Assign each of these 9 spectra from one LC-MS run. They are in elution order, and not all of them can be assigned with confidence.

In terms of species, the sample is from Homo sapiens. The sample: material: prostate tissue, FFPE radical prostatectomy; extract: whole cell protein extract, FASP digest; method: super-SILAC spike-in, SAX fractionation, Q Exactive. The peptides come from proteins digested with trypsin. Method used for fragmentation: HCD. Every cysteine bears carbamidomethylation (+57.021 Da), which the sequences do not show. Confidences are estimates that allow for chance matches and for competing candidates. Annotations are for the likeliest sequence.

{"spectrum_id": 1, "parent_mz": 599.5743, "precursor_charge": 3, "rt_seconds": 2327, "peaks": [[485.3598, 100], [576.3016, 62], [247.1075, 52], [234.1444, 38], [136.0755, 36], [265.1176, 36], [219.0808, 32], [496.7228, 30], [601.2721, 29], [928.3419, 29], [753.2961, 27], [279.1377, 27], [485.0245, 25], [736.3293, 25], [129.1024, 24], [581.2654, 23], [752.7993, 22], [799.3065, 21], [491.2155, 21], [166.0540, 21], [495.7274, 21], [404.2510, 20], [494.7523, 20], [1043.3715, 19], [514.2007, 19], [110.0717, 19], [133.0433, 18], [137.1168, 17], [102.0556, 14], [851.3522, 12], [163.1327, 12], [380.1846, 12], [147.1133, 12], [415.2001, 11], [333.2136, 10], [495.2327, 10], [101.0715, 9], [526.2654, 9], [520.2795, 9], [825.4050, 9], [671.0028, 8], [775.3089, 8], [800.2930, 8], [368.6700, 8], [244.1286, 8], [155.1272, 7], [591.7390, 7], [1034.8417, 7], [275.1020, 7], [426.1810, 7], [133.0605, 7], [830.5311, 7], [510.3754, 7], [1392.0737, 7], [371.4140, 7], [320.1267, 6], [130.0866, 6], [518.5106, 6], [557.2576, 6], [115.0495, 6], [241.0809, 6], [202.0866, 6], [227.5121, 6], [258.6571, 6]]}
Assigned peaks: immonium Q at 101.0715 | a1 at 102.0556 | immonium H at 110.0717 | y1-H2O at 129.1024 | y1-NH3 at 130.0866 | immonium C(cam) at 133.0433 | immonium Y at 136.0755 | y1 at 147.1133 | y2 at 234.1444 | a2 at 265.1176 | b2-H2O at 275.1020 | y3 at 333.2136 | y7++ at 368.6700 | y4 at 404.2510 | y8++ at 426.1810 | y6 at 576.3016 | y7 at 736.3293 | y14++ at 752.7993 | y14++ isotope at 753.2961 | b7-H2O at 799.3065 | b7-NH3 at 800.2930 | y8 at 851.3522 | b8-H2O at 928.3419 | b9-H2O at 1043.3715
Best match: EYSQHN[Deamidated]GEDCGDAVSK
Certainty: fairly confident
Alternative assignments: EYSQ[Deamidated]HNGEDCGDAVSK, doubtful
Modifications: deamidation on N6
Protein: Calmodulin-regulated spectrin-associated protein 1 (CAMSAP1, Q5T5Y3)

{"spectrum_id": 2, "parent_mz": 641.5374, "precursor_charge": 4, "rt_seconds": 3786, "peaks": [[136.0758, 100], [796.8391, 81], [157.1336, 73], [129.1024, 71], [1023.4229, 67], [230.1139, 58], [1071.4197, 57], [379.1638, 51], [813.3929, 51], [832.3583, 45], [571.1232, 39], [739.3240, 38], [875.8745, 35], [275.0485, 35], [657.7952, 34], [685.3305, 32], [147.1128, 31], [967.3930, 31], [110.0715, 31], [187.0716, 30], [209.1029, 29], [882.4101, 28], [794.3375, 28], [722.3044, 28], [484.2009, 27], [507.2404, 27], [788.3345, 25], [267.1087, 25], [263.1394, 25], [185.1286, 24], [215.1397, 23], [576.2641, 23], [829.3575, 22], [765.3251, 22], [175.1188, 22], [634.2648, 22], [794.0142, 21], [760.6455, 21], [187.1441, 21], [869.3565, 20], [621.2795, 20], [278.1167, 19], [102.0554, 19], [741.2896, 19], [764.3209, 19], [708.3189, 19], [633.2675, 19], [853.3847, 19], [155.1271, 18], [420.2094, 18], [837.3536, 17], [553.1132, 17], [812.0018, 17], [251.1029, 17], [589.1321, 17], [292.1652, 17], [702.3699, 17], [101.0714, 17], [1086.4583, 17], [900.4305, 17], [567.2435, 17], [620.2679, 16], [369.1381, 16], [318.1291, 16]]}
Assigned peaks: immonium Q at 101.0714 | immonium E at 102.0554 | immonium H at 110.0715 | y1-H2O at 129.1024 | immonium Y at 136.0758 | y1 at 147.1128 | a2 at 157.1336 | b2 at 185.1286 | AD internal at 187.0716 | AH internal at 209.1029 | YK internal at 292.1652 | y4 at 420.2094 | y5 at 507.2404 | y11++ at 576.2641 | y6 at 621.2795 | y12++ at 657.7952 | b6 at 685.3305 | y7 at 708.3189 | y13++ at 739.3240 | y14++ at 796.8391 | b7 at 813.3929 | y15++ at 832.3583 | y8 at 837.3536 | y16++ at 875.8745 | b8-H2O at 882.4101 | y10 at 1023.4229
Best match: AIAHYEQSADYYKGEESNSSAN[Deamidated]K
Certainty: confident
Modifications: deamidation on N22

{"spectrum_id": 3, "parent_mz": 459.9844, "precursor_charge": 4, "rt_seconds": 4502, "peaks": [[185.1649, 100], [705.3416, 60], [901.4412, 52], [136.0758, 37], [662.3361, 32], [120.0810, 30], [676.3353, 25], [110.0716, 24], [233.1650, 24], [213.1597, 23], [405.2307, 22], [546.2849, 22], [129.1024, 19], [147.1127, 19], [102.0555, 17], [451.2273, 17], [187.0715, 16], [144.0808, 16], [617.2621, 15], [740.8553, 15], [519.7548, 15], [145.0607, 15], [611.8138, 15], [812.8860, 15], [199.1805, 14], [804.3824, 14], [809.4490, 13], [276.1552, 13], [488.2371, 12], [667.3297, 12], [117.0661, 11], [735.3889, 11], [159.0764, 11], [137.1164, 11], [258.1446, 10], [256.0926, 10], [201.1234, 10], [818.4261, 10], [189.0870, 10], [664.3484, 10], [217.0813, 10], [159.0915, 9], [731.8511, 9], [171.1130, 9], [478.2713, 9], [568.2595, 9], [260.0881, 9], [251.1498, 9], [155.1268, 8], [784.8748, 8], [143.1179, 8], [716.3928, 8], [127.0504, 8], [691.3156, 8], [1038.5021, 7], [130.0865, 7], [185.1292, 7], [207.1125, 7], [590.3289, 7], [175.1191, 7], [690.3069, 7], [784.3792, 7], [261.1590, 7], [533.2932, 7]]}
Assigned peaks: immonium E at 102.0555 | immonium H at 110.0716 | GS-CO internal at 117.0661 | GS-H2O internal at 127.0504 | y1-H2O at 129.1024 | y1-NH3 at 130.0865 | immonium Y at 136.0758 | LG-CO internal at 143.1179 | GS internal at 145.0607 | y1 at 147.1127 | LG internal at 171.1130 | AL internal at 185.1292 | a2 at 185.1649 | SQ[Deamidated]-CO internal at 189.0870 | b2 at 213.1597 | SQ[Deamidated] internal at 217.0813 | LH internal at 251.1498 | y2-H2O at 258.1446 | y2 at 276.1552 | y7++ at 451.2273 | y8++ at 519.7548 | y4 at 568.2595 | y10++ at 611.8138 | y11-H2O++ at 667.3297 | y11++ at 676.3353 | y12-H2O++ at 731.8511 | y12++ at 740.8553 | y13++ at 784.3792 | y13++ isotope at 784.8748 | y6 at 804.3824 | y14++ at 812.8860 | y7 at 901.4412 | y8 at 1038.5021
Best match: VLGSQ[Deamidated]EALHPVHYEEK
Certainty: confident
Modifications: deamidation on Q5
Protein: Amine oxidase [flavin-containing] A (MAOA, P21397)

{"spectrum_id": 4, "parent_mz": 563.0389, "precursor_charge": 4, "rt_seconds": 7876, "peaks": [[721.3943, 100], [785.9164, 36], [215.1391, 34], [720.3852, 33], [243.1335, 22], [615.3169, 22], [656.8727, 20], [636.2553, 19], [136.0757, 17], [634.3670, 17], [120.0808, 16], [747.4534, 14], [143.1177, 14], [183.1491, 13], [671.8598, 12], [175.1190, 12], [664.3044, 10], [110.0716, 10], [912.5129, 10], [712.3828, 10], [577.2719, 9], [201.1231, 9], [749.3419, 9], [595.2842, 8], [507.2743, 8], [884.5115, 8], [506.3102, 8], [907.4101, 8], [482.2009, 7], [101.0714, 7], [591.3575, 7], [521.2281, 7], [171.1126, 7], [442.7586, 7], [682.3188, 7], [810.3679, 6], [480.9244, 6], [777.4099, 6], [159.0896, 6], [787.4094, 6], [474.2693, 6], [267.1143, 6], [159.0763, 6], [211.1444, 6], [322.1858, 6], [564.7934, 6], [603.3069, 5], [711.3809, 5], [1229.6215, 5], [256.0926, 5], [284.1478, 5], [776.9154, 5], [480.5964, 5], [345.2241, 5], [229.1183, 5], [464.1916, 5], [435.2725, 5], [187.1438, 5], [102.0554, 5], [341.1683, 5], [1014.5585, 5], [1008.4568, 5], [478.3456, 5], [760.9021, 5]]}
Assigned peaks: immonium Q at 101.0714 | immonium E at 102.0554 | immonium H at 110.0716 | immonium F at 120.0808 | y1 at 175.1190 | y2 at 322.1858 | y3 at 435.2725 | y7++ at 442.7586 | b4-H2O at 464.1916 | y12+++ at 480.5964 | b4 at 482.2009 | y4 at 506.3102 | y8++ at 507.2743 | y9++ at 564.7934 | b5-H2O at 577.2719 | b5 at 595.2842 | y10++ at 615.3169 | y5 at 634.3670 | b6-H2O at 664.3044 | y11++ at 671.8598 | b6 at 682.3188 | y12-H2O++ at 711.3809 | y12++ at 720.3852 | y6 at 747.4534 | b7 at 810.3679 | y7 at 884.5115 | y10 at 1229.6215
Best match: N[Deamidated]QHTLSQPLTDEHLQALFR
Certainty: leaning
Alternative assignments: NQ[Deamidated]HTLSQPLTDEHLQALFR, doubtful
Protein: EPM2A-interacting protein 1 (EPM2AIP1, Q7L775)
Another precursor seems to contribute: GTDIMYTGTLDCWR (3+), giving b2 at 159.0763 | y3 at 521.2281 | y4 at 636.2553 | y5 at 749.3419 | y7 at 907.4101 | y8 at 1008.4568

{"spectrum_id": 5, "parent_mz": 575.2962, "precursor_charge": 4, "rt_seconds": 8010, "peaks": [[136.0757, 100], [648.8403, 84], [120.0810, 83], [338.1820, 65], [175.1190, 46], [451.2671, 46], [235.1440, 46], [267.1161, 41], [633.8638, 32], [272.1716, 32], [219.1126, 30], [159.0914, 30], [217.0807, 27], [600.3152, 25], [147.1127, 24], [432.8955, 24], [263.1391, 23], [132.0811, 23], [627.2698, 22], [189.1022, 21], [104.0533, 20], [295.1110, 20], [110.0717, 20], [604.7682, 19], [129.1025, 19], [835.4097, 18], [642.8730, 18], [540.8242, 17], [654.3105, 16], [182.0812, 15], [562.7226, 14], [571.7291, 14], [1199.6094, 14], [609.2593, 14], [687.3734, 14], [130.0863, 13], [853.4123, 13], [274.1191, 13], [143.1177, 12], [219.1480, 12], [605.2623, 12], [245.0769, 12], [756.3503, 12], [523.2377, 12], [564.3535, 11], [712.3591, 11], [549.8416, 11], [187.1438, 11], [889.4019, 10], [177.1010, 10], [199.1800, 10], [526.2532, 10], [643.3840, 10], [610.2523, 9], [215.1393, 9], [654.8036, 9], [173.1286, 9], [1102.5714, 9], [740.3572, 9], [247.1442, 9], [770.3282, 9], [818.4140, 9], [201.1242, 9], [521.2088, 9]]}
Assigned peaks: immonium H at 110.0717 | immonium F at 120.0810 | y1-H2O at 129.1025 | y1-NH3 at 130.0863 | immonium Y at 136.0757 | y1 at 147.1127 | immonium W at 159.0914 | a2 at 235.1440 | b2 at 263.1391 | y11+++ at 432.8955 | y10++ at 600.3152 | y11++ at 648.8403 | y21+++ at 712.3591 | b10 at 889.4019 | y9 at 1102.5714 | y10 at 1199.6094
Best match: YVPAGSEGAGLPPSGELHFWVK
Certainty: fairly confident
Modifications: none
Protein: Synaptotagmin-like protein 1 (SYTL1, Q8IYJ3)

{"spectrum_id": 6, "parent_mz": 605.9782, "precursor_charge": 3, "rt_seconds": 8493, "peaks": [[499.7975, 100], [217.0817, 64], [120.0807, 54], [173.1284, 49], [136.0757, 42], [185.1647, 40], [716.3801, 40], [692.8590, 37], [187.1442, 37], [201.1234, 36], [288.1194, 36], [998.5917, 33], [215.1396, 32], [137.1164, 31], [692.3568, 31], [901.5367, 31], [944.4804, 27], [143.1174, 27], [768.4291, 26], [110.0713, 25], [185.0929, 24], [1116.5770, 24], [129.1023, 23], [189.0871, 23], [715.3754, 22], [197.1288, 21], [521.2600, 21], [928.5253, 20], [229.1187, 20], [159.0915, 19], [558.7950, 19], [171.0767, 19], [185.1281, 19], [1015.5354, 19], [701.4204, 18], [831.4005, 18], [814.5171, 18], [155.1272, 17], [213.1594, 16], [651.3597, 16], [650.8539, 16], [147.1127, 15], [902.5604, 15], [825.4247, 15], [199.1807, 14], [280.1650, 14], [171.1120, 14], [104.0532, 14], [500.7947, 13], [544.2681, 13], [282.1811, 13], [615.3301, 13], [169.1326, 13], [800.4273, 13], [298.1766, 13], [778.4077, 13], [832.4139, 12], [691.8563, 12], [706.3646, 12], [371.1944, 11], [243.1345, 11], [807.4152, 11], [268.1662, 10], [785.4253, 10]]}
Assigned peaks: immonium H at 110.0713 | immonium Y at 136.0757 | a2 at 189.0871 | b2 at 217.0817 | b3 at 288.1194 | AVEA internal at 371.1944 | y9++ at 558.7950 | y10++ at 615.3301 | y11++ at 650.8539 | y11++ isotope at 651.3597 | y12-H2O++ at 706.3646 | y12++ at 715.3754 | y5 at 716.3801 | y14++ at 800.4273 | y6 at 831.4005 | y7 at 944.4804 | y8 at 1015.5354 | y9 at 1116.5770
Best match: TDAVEALTALN[Deamidated]HYQIR
Certainty: confident
Modifications: deamidation on N11
Protein: Heterogeneous nuclear ribonucleoprotein L-like (HNRNPLL, Q8WVV9)

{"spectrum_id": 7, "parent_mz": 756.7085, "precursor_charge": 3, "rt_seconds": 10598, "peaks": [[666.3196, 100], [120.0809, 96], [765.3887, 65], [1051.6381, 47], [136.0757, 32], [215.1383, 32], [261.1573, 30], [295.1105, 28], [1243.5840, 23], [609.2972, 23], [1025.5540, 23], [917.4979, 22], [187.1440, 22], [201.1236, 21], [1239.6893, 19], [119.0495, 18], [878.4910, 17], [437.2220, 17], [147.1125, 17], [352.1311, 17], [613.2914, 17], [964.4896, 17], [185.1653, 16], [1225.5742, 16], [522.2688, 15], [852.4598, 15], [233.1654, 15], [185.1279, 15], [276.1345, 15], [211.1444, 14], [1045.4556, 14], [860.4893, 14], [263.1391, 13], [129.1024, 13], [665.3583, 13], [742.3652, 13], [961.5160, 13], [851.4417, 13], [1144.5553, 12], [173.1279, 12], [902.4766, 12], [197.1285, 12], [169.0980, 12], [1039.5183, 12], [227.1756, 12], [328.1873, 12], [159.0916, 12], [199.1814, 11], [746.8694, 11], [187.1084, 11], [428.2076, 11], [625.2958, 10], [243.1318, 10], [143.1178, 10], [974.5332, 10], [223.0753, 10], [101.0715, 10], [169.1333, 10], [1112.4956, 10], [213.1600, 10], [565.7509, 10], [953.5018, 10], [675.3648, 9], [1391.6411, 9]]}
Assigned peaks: immonium Q at 101.0715 | immonium F at 120.0809 | y1-H2O at 129.1024 | y1 at 147.1125 | SL-CO internal at 173.1279 | LV-CO internal at 185.1653 | y2-NH3 at 187.1084 | LI-CO internal at 199.1814 | SL internal at 201.1236 | LV internal at 213.1600 | a2 at 215.1383 | LI internal at 227.1756 | b2 at 243.1318 | y3 at 261.1573 | QF internal at 276.1345 | y6 at 522.2688 | b9++ at 565.7509 | y7 at 609.2972 | b10-H2O++ at 613.2914 | y8 at 666.3196 | y9 at 765.3887 | y11 at 1025.5540 | b9-H2O at 1112.4956 | b10-H2O at 1225.5742 | b10 at 1243.5840
Best match: ELICHN[Deamidated]QFSLFLVGSGGFGGK
Certainty: tentative
Alternative assignments: ELICHNQ[Deamidated]FSLFLVGSGGFGGK, doubtful
Protein: Peroxisomal multifunctional enzyme type 2 (HSD17B4, P51659)

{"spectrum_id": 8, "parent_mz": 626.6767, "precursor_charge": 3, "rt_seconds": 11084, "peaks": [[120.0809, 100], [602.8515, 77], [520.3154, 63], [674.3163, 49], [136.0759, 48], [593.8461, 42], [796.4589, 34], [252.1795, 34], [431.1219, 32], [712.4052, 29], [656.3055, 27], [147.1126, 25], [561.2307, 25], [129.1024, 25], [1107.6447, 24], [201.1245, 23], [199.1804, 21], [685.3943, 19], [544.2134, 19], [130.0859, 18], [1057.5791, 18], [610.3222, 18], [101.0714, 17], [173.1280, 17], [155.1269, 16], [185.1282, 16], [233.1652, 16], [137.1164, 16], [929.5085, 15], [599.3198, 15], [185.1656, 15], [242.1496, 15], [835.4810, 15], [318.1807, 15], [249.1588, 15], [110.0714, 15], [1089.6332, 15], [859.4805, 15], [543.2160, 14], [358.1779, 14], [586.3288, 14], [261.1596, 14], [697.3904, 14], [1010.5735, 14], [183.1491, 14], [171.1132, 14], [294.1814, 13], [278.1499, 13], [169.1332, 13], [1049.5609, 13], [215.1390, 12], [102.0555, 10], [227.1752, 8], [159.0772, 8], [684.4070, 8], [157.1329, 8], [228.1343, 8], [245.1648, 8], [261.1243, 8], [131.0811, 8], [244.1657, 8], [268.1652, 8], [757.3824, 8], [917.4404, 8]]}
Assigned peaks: a1 at 101.0714 | y1-H2O at 129.1024 | y1-NH3 at 130.0859 | immonium Y at 136.0759 | y1 at 147.1126 | LL-CO internal at 199.1804 | TI internal at 215.1390 | LL internal at 227.1752 | PY internal at 261.1243 | b4-NH3 at 431.1219 | y4 at 520.3154 | b5 at 561.2307 | y10-H2O++ at 593.8461 | y10++ at 602.8515 | b6-CH4SO at 610.3222 | b6-H2O at 656.3055 | b6 at 674.3163 | PPTIYI internal at 685.3943 | y6 at 796.4589 | y9-H2O at 1089.6332 | y9 at 1107.6447
Best match: QM[Oxidation]GDLLPPTIYIPYLK
Certainty: fairly confident
Modifications: oxidation on M2
Protein: Nuclear pore complex protein Nup205 (NUP205, Q92621)

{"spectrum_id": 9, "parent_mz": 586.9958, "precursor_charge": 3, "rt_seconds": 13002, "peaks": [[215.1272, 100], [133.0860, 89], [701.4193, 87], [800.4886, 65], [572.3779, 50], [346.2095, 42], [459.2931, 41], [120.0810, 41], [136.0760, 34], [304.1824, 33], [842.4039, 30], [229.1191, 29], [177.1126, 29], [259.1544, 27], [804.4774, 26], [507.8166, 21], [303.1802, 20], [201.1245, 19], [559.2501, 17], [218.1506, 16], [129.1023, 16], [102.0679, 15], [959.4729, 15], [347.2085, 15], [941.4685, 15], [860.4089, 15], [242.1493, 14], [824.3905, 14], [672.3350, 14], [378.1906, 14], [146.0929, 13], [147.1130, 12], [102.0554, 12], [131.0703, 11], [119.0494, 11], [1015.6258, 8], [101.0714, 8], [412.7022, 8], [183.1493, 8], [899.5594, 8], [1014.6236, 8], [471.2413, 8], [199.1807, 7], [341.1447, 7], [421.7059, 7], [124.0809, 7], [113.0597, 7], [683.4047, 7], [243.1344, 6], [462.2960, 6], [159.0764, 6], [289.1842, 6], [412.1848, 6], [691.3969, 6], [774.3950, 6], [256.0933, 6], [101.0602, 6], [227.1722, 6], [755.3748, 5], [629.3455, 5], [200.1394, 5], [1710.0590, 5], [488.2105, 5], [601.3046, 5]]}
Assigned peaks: immonium E at 102.0554 | immonium F at 120.0810 | y1-H2O at 129.1023 | y1 at 147.1130 | y2-H2O at 200.1394 | y2-NH3 at 201.1245 | y2 at 218.1506 | VE internal at 229.1191 | IGA internal at 242.1493 | EL internal at 243.1344 | y3 at 289.1842 | PNE internal at 341.1447 | y4 at 346.2095 | b4 at 412.1848 | y5 at 459.2931 | b5 at 559.2501 | y6 at 572.3779 | b6 at 672.3350 | y7-H2O at 683.4047 | y7 at 701.4193 | b7-H2O at 755.3748 | y8 at 800.4886 | b8-H2O at 842.4039 | b8 at 860.4089 | y9 at 899.5594 | b9-H2O at 941.4685 | b9 at 959.4729
Best match: APNEFLTSVVELIGAAK
Certainty: confident
Modifications: none